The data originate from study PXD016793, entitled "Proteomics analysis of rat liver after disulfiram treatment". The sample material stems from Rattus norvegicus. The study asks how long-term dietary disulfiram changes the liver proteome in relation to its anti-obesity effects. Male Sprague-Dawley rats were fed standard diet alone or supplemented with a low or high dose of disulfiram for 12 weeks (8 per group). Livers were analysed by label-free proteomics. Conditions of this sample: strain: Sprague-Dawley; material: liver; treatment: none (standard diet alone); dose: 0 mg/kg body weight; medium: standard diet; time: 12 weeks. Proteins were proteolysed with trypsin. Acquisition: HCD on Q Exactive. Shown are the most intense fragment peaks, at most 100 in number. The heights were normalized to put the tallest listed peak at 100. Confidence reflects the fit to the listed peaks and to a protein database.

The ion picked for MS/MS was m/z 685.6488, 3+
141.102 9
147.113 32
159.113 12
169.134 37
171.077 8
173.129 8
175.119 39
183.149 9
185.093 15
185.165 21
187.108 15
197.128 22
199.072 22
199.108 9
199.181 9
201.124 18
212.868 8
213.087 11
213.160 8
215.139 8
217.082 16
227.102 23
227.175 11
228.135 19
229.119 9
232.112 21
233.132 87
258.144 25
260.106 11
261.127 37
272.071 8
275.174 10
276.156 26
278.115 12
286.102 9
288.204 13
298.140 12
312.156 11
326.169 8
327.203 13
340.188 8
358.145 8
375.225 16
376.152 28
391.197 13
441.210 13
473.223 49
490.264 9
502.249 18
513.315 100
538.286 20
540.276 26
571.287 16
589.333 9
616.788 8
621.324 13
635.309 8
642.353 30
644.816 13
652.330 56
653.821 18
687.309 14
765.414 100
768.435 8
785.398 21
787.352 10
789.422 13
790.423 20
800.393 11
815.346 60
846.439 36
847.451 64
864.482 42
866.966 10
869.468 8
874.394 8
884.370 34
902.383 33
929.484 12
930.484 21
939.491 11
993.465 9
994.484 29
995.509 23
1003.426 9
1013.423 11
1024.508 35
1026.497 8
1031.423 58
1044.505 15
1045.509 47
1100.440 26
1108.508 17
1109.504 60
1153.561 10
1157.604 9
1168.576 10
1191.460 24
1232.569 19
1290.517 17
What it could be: {"LRGEDDESEC(cam)VINYVEK": 0.99}
Modifications: carbamidomethylation on C10; Chemical formula: C85H135N23O34S; Error: -0.8 ppm; Backbone bonds with an ion: 11 of 16; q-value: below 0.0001; Protein: Cytosolic 10-formyltetrahydrofolate dehydrogenase (Aldh1l1, P28037); Protein positions: 395-411; Species: Rattus norvegicus; Precursor neutral mass: 2053.925 Da; Order not fixed by the main ion series: L1-D5, D6-E7
Peak assignments:
147.113,y1
276.156,y2
375.225,y3
538.286,y4
652.330,y5
765.414,y6
864.482,y7
1024.508,y8
1153.561,y9
571.287,b5
815.346,b7
902.383,b8
1031.423,b9
1191.460,b10
1290.517,b11
258.144,y2-H2O
635.309,y5-NH3
847.451,y7-NH3
884.370,b8-H2O
1013.423,b9-H2O
874.394,a8
1003.426,a9
327.203,internal-VIN
391.197,internal-INY
490.264,internal-VINY